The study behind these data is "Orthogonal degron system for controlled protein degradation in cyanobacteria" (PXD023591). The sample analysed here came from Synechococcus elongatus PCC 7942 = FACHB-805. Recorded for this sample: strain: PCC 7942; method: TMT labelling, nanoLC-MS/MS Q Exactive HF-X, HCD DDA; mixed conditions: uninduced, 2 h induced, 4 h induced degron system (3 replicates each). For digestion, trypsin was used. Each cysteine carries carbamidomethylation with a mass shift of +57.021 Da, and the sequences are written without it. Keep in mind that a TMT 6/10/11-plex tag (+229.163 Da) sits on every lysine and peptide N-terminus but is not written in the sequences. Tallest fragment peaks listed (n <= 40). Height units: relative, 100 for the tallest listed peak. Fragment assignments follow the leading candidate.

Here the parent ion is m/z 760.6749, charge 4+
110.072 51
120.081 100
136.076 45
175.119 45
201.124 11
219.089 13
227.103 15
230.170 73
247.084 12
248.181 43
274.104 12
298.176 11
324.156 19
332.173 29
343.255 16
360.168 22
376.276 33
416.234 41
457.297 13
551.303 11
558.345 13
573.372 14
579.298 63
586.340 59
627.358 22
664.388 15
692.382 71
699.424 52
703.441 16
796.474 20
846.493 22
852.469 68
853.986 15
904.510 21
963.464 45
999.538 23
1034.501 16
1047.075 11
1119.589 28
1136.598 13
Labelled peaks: 175.119 = y1 | 573.372 = y5 | 703.441 = y10^2 | 796.474 = y12^2 | 853.986 = y13^2 | 904.510 = y14^2 | 1047.075 = y17^2 | 343.255 = b1 | 457.297 = b2 | 586.340 = b3 | 699.424 = b4 | 846.493 = b5 | 1119.589 = b8 | 558.345 = a3 | 274.104 = TGD internal | 120.081 = F immonium | 136.076 = Y immonium | 230.170 = tag ion
Hits:
- LNELFTGDLTDADKVNYVSVVLR - confident
Calculated monoisotopic mass: 3038.6694 Da
Precursor mass error: +0.4 ppm
Bond coverage: 13 of 22
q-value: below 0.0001
Precursor neutral mass: 3038.670 Da